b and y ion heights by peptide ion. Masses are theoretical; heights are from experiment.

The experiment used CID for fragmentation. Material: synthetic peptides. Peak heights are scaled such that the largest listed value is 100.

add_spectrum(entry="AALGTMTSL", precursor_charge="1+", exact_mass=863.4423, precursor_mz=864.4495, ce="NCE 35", ions=[
    (256.1656, 1, "b3"),
    (313.1870, 1, "b4"),
    (320.1816, 2, "y3"),
    (414.2347, 2, "b5"),
    (451.2221, 5, "y4"),
    (545.2752, 17, "b6"),
    (552.2698, 4, "y5"),
    (609.2913, 7, "y6"),
    (646.3229, 30, "b7"),
    (722.3753, 30, "y7"),
    (733.3549, 100, "b8"),
    (793.4124, 3, "y8")
])

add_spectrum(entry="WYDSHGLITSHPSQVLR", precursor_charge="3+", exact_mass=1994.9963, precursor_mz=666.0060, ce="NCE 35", ions=[
    (258.1686, 1, "y4(2+)"),
    (288.2030, 2, "y2"),
    (301.6847, 1, "y5(2+)"),
    (345.1375, 1, "b5(2+)"),
    (350.1499, 20, "b2"),
    (350.2110, 20, "y6(2+)"),
    (387.2714, 2, "y3"),
    (418.7405, 7, "y7(2+)"),
    (430.1903, 5, "b7(2+)"),
    (462.2565, 3, "y8(2+)"),
    (465.1768, 3, "b3"),
    (512.7803, 5, "y9(2+)"),
    (515.3300, 4, "y4"),
    (537.2562, 1, "b9(2+)"),
    (552.2089, 3, "b4"),
    (569.3224, 11, "y10(2+)"),
    (602.3621, 16, "y5"),
    (625.8644, 8, "y11(2+)"),
    (649.3016, 27, "b11(2+)"),
    (654.3751, 65, "y12(2+)"),
    (689.2678, 7, "b5"),
    (697.8280, 5, "b12(2+)"),
    (699.4148, 100, "y6"),
    (722.9046, 21, "y13(2+)"),
    (741.3441, 2, "b13(2+)"),
    (746.2892, 4, "b6"),
    (766.4206, 28, "y14(2+)"),
    (805.3734, 4, "b14(2+)"),
    (823.9341, 90, "y15(2+)"),
    (836.4737, 7, "y7"),
    (854.9075, 4, "b15(2+)"),
    (859.3734, 4, "b7"),
    (905.4658, 24, "y16(2+)"),
    (911.4496, 6, "b16(2+)"),
    (923.5057, 5, "y8"),
    (972.4574, 6, "b8"),
    (1024.5535, 6, "y9"),
    (1073.5051, 2, "b9"),
    (1137.6375, 5, "y10"),
    (1160.5371, 4, "b10"),
    (1250.7216, 1, "y11"),
    (1297.5961, 2, "b11"),
    (1307.7430, 1, "y12"),
    (1444.8019, 1, "y13"),
    (1481.6808, 1, "b13")
])

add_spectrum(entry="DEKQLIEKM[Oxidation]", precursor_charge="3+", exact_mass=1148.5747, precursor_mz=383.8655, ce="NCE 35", ions=[
    (166.0532, 6, "y1"),
    (187.0895, 1, "b3(2+)"),
    (212.0990, 4, "y3(2+)"),
    (245.0768, 9, "b2"),
    (251.1188, 1, "b4(2+)"),
    (268.6411, 14, "y4(2+)"),
    (294.1482, 36, "y2"),
    (307.6609, 12, "b5(2+)"),
    (325.1831, 8, "y5(2+)"),
    (364.2029, 27, "b6(2+)"),
    (373.1718, 7, "b3"),
    (389.2124, 1, "y6(2+)"),
    (423.1908, 100, "y3"),
    (428.7242, 2, "b7(2+)"),
    (453.2599, 37, "y7(2+)"),
    (492.7717, 10, "b8(2+)"),
    (501.2303, 19, "b4"),
    (517.7812, 2, "y8(2+)"),
    (536.2748, 30, "y4"),
    (614.3144, 41, "b5"),
    (649.3589, 1, "y5"),
    (727.3985, 1, "b6"),
    (777.4175, 1, "y6"),
    (856.4411, 1, "b7")
])

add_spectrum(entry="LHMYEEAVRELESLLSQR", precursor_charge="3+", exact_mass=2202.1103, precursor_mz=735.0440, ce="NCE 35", ions=[
    (251.1503, 9, "b2"),
    (252.1505, 1, "y4(2+)"),
    (273.1307, 1, "b4(2+)"),
    (303.1775, 1, "y2"),
    (337.6520, 1, "b5(2+)"),
    (352.2085, 1, "y6(2+)"),
    (382.1907, 5, "b3"),
    (390.2096, 3, "y3"),
    (402.1733, 1, "b6(2+)"),
    (473.2718, 1, "y8(2+)"),
    (487.2260, 1, "b8(2+)"),
    (503.2936, 5, "y4"),
    (545.2541, 2, "b4"),
    (565.2766, 2, "b9(2+)"),
    (616.3777, 5, "y5"),
    (629.7979, 3, "b10(2+)"),
    (665.3779, 2, "y11(2+)"),
    (674.2966, 2, "b5"),
    (686.3399, 4, "b11(2+)"),
    (700.8964, 5, "y12(2+)"),
    (703.4097, 6, "y6"),
    (750.8612, 5, "b12(2+)"),
    (765.4177, 5, "y13(2+)"),
    (794.3772, 3, "b13(2+)"),
    (803.3392, 1, "b6"),
    (829.9390, 7, "y14(2+)"),
    (832.4523, 4, "y7"),
    (850.9193, 2, "b14(2+)"),
    (874.3763, 1, "b7"),
    (907.4613, 4, "b15(2+)"),
    (911.4707, 32, "y15(2+)"),
    (945.5364, 2, "y8"),
    (950.9773, 1, "b16(2+)"),
    (973.4448, 1, "b8"),
    (976.9910, 100, "y16(2+)"),
    (1015.0066, 1, "b17(2+)"),
    (1045.5204, 1, "y17(2+)"),
    (1074.5790, 1, "y9"),
    (1129.5459, 1, "b9"),
    (1230.6801, 1, "y10"),
    (1258.5885, 1, "b10"),
    (1371.6726, 1, "b11"),
    (1400.7856, 1, "y12"),
    (1500.7151, 1, "b12"),
    (1529.8282, 1, "y13"),
    (1587.7472, 1, "b13"),
    (1700.8312, 1, "b14")
])

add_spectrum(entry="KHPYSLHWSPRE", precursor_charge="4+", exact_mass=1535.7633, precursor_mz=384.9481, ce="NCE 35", ions=[
    (133.5842, 1, "b2(2+)"),
    (148.0604, 1, "y1"),
    (176.0973, 1, "b4(3+)"),
    (182.1106, 1, "b3(2+)"),
    (201.1108, 1, "y3(2+)"),
    (205.1079, 1, "b5(3+)"),
    (242.8026, 1, "b6(3+)"),
    (244.6268, 1, "y4(2+)"),
    (266.1612, 2, "b2"),
    (271.1330, 1, "y6(3+)"),
    (288.4889, 1, "b7(3+)"),
    (304.1616, 1, "y2"),
    (307.1583, 1, "b5(2+)"),
    (308.8277, 1, "y7(3+)"),
    (337.6665, 7, "y5(2+)"),
    (337.8384, 7, "y8(3+)"),
    (350.5154, 1, "b8(3+)"),
    (363.2139, 1, "b3"),
    (363.7003, 1, "b6(2+)"),
    (379.5261, 1, "b9(3+)"),
    (401.2143, 9, "y3"),
    (406.1959, 2, "y6(2+)"),
    (424.5438, 100, "y10(3+)"),
    (432.2298, 4, "b7(2+)"),
    (462.7379, 2, "y7(2+)"),
    (463.9107, 1, "b11(3+)"),
    (470.2301, 3, "y11(3+)"),
    (488.2463, 6, "y4"),
    (506.2540, 13, "y8(2+)"),
    (525.2694, 1, "b8(2+)"),
    (526.2772, 1, "b4"),
    (568.7855, 1, "b9(2+)"),
    (587.7856, 3, "y9(2+)"),
    (613.3093, 1, "b5"),
    (636.3120, 2, "y10(2+)"),
    (674.3256, 3, "y5"),
    (726.3933, 1, "b6"),
    (811.3846, 1, "y6"),
    (863.4523, 1, "b7"),
    (924.4686, 1, "y7")
])

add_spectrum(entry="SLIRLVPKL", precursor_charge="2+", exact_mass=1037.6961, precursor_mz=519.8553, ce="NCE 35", ions=[
    (201.1234, 1, "b2"),
    (260.1969, 3, "y2"),
    (285.2047, 1, "y5(2+)"),
    (292.2000, 1, "b5(2+)"),
    (314.2074, 1, "b3"),
    (341.7342, 1, "b6(2+)"),
    (357.2496, 30, "y3"),
    (363.2552, 1, "y6(2+)"),
    (390.2605, 3, "b7(2+)"),
    (419.7973, 1, "y7(2+)"),
    (454.3080, 2, "b8(2+)"),
    (456.3181, 1, "y4"),
    (470.3085, 2, "b4"),
    (476.3393, 1, "y8(2+)"),
    (569.4021, 1, "y5"),
    (583.3926, 4, "b5"),
    (682.4610, 100, "b6"),
    (725.5032, 1, "y6"),
    (779.5138, 1, "b7"),
    (838.5873, 2, "y7"),
    (907.6088, 2, "b8"),
    (951.6713, 1, "y8")
])

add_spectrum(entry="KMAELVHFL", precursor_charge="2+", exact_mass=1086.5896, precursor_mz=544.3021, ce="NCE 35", ions=[
    (258.1525, 1, "y4(2+)"),
    (260.1427, 5, "b2"),
    (279.1703, 33, "y2"),
    (287.1569, 1, "b5(2+)"),
    (331.1798, 2, "b3"),
    (379.2158, 1, "y6(2+)"),
    (405.2206, 100, "b7(2+)"),
    (416.2292, 36, "y3"),
    (460.2224, 5, "b4"),
    (478.7548, 74, "b8(2+)"),
    (515.2977, 12, "y4"),
    (573.3065, 8, "b5"),
    (628.3817, 12, "y5"),
    (672.3749, 43, "b6"),
    (757.4243, 7, "y6"),
    (809.4338, 68, "b7"),
    (828.4614, 49, "y7"),
    (956.5023, 2, "b8"),
    (959.5019, 54, "y8")
])

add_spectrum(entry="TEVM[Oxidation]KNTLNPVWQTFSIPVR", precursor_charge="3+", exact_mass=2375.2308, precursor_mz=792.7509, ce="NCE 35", ions=[
    (274.1874, 2, "y2"),
    (286.1818, 1, "y5(2+)"),
    (303.1518, 1, "b5(2+)"),
    (330.1660, 4, "b3"),
    (360.1733, 2, "b6(2+)"),
    (371.2401, 100, "y3"),
    (410.2398, 1, "y7(2+)"),
    (410.6971, 1, "b7(2+)"),
    (467.2391, 1, "b8(2+)"),
    (474.2691, 6, "y8(2+)"),
    (477.2014, 6, "b4"),
    (484.3242, 40, "y4"),
    (524.2606, 9, "b9(2+)"),
    (567.3087, 16, "y9(2+)"),
    (571.3562, 54, "y5"),
    (572.7870, 27, "b10(2+)"),
    (605.2963, 14, "b5"),
    (622.3212, 39, "b11(2+)"),
    (665.3693, 61, "y11(2+)"),
    (715.3608, 47, "b12(2+)"),
    (718.4246, 65, "y6"),
    (719.3392, 35, "b6"),
    (722.3908, 40, "y12(2+)"),
    (779.3901, 27, "b13(2+)"),
    (819.4723, 47, "y7"),
    (820.3869, 30, "b7"),
    (829.9140, 20, "b14(2+)"),
    (886.4781, 18, "y15(2+)"),
    (903.4482, 47, "b15(2+)"),
    (933.4710, 23, "b8"),
    (946.9642, 25, "b16(2+)"),
    (947.5309, 75, "y8"),
    (950.5256, 16, "y16(2+)"),
    (1003.5062, 66, "b17(2+)"),
    (1024.0433, 5, "y17(2+)"),
    (1047.5139, 61, "b9"),
    (1073.5775, 14, "y18(2+)"),
    (1101.5668, 16, "b19(2+)"),
    (1133.6102, 47, "y9"),
    (1138.0988, 2, "y19(2+)"),
    (1232.6786, 4, "y10"),
    (1243.6351, 19, "b11"),
    (1329.7313, 7, "y11"),
    (1429.7144, 2, "b12")
])

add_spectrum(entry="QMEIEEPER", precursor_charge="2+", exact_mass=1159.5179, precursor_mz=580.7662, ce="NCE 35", ions=[
    (175.1190, 4, "y1"),
    (260.1064, 11, "b2"),
    (265.6321, 1, "y4(2+)"),
    (304.1616, 3, "y2"),
    (330.1534, 6, "y5(2+)"),
    (386.6954, 4, "y6(2+)"),
    (389.1489, 9, "b3"),
    (401.2143, 100, "y3"),
    (451.2167, 7, "y7(2+)"),
    (502.2330, 9, "b4"),
    (516.7369, 14, "y8(2+)"),
    (530.2569, 59, "y4"),
    (631.2756, 7, "b5"),
    (659.2995, 83, "y5"),
    (760.3182, 9, "b6"),
    (772.3835, 27, "y6"),
    (901.4261, 25, "y7"),
    (986.4135, 5, "b8"),
    (1032.4667, 7, "y8")
])